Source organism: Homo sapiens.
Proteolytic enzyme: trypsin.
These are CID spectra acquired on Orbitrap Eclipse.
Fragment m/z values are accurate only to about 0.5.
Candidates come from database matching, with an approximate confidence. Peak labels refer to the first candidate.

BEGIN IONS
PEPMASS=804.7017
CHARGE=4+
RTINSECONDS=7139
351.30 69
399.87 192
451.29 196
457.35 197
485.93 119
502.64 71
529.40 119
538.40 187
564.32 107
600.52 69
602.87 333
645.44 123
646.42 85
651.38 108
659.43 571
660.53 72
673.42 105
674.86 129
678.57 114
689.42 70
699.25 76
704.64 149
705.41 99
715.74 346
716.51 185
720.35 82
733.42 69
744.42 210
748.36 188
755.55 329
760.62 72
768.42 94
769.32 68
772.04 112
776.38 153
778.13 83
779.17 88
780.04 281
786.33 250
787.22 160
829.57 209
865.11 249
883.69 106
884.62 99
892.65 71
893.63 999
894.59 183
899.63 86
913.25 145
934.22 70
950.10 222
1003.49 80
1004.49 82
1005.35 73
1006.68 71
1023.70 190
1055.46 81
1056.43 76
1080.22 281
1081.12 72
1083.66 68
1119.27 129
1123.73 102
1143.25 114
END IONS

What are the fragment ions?
y1 at 451.29, y3^2 at 351.30, y4^2 at 399.87, y5^2 at 457.35, y6^2 at 485.93, y9^2 at 651.38, y10^2 at 715.74, y11^2 at 772.04, y12^2 at 829.57, y13^2 at 865.11, y14^2 at 893.63, y15^2 at 950.10, y16^2 at 1006.68, b7 at 1004.49, b9^2 at 602.87, b10^2 at 659.43, b12^2 at 744.42, b13^2 at 780.04, b17^2 at 1023.70, b18^2 at 1080.22, b19^2 at 1123.73, b20-18^2 at 1143.25, y2 or a3 at 564.32

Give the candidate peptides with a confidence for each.
[+304.2071]-VTSEVALAEILGADLQMLSGDPHLK[+304.2071] 99%

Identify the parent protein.
Retinol-binding protein 3 (RBP3, P10745), residues 975 to 999.

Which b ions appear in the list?
b7, b9, b10, b12, b13, b17, b18 and b19.